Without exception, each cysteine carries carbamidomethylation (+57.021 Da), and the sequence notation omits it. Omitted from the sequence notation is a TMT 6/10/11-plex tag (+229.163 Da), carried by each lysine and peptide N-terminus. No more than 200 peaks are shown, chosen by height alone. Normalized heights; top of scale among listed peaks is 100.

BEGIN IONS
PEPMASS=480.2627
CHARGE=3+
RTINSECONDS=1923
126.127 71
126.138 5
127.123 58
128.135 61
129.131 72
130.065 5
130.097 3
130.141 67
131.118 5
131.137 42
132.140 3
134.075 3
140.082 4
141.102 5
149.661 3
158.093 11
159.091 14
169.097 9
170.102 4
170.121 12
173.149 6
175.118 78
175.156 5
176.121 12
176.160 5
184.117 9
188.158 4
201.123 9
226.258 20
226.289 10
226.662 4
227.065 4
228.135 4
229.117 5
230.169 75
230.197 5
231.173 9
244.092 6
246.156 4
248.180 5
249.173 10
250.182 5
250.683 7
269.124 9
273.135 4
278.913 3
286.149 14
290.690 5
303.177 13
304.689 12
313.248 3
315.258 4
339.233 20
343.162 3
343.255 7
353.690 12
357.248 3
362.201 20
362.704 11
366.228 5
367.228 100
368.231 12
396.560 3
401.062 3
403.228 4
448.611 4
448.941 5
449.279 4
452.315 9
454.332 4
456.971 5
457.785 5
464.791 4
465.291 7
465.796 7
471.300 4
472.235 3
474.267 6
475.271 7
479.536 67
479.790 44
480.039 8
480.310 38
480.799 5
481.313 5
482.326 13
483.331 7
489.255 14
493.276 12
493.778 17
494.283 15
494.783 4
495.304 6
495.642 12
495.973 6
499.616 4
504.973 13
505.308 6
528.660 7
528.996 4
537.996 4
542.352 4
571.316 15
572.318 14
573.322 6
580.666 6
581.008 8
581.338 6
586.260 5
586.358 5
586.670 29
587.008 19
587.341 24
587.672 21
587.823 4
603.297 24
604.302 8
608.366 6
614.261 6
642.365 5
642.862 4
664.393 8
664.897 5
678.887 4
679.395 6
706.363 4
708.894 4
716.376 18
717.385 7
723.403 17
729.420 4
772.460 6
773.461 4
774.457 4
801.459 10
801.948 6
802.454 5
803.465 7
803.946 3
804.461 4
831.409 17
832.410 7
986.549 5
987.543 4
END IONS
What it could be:
1. HIQDLNWQR: confident
Formula: C61[13C]4H100N19[15N]O17; Calculated monoisotopic mass: 1437.7680 Da; Bonds covered: 7 of 8; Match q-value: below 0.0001; Source protein: Pre-mRNA-splicing factor SPF27 (BCAS2, O75934); Protein's organism: Homo sapiens; Order not shown by the fragments: I2-Q3
Peak identities: 126.127: reporter, 127.123: reporter, 128.135: reporter, 129.131: reporter, 130.141: reporter, 131.137: reporter, 132.140: reporter isotope, 158.093: y1-NH3, 159.091: imm W, 175.118: y1, 176.121: y1 isotope, 184.117: b1++, 201.123: int. DL-CO, 228.135: int. LN, 229.117: int. DL, 230.169: cleaved tag, 231.173: cleaved tag isotope, 244.092: int. QD, 286.149: y2-NH3, 303.177: y2, 304.689: b3++, 339.233: a1, 343.162: int. DLN, 353.690: b4-NH3++, 362.201: b4++, 362.704: b4++ isotope, 367.228: b1, 368.231: b1 isotope, 452.315: a2, 489.255: y3, 603.297: y4, 604.302: y4 isotope, 608.366: b3, 706.363: b4-NH3, 716.376: y5, 717.385: y5 isotope, 723.403: b4, 831.409: y6, 832.410: y6 isotope

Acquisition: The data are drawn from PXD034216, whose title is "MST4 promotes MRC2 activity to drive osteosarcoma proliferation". The sample was taken from Homo sapiens. Sample conditions: strain: SaOS-2; material: osteosarcoma cells; tmt mix: MST4 overexpression and empty vector control, three replicates each. Digested with trypsin. Instrument: Orbitrap Fusion; fragmentation: HCD.